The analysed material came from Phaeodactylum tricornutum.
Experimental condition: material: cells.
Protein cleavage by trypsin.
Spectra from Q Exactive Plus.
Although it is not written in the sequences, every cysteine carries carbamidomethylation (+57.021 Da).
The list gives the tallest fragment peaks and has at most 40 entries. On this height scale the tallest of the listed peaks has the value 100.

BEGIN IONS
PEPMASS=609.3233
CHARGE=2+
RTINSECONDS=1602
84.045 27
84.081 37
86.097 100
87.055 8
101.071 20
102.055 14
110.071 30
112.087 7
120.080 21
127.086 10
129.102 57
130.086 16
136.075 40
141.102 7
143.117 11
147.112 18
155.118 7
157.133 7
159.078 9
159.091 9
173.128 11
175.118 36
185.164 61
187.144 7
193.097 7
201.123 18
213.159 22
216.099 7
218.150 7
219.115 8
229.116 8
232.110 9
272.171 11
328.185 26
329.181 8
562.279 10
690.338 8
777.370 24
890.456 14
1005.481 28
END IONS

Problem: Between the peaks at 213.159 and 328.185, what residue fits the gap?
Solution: That is a gap of 115.026, so it matches aspartate (D) (residue mass 115.027).

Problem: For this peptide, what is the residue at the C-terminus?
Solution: K (lysine).

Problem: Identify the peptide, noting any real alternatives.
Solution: VLDLSQSQEAK
Conf.: firm

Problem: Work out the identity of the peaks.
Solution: 84.045: E-18 immonium, 84.081: K-17 immonium, 86.097: L/I immonium, 101.071: Q immonium, 102.055: E immonium, 129.102: y1-18, 130.086: y1-17, 147.112: y1, 185.164: a2, 201.123: y2-17, 213.159: b2, 216.099: int(SQ), 218.150: y2, 229.116: int(LD), 328.185: b3, 329.181: y3-18, 562.279: y5, 690.338: y6, 777.370: y7, 890.456: y8, 1005.481: y9